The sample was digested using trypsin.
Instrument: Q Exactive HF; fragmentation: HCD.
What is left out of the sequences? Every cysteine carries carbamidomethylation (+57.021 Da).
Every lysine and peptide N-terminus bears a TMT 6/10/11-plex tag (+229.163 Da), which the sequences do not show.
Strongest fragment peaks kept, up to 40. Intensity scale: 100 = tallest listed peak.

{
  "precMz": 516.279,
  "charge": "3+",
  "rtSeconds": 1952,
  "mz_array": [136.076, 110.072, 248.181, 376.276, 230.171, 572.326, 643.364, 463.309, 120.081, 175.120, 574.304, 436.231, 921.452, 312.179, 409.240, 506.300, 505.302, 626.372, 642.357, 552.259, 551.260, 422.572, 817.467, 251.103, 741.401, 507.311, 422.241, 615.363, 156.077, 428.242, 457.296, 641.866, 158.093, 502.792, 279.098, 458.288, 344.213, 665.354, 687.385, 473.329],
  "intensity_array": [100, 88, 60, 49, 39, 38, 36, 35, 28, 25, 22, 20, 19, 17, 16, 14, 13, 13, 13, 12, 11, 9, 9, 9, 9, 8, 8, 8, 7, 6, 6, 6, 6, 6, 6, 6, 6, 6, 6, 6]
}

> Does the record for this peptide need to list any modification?
Nope.

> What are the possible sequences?
NLDAYDYSK (confident)

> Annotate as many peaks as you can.
imm Y (136.076) | intact tag (230.171) | b1 (344.213) | y1 (376.276) | b2 (457.296) | y2 (463.309) | b3 (572.326) | a4 (615.363) | y3 (626.372) | b4 (643.364) | y4 (741.401) | b6 (921.452)

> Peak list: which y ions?
y1, y2, y3 and y4.

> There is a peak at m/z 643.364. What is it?
m/z 643.364 is labelled b4, which refers to the first 4 residues (NLDA), charge 1+.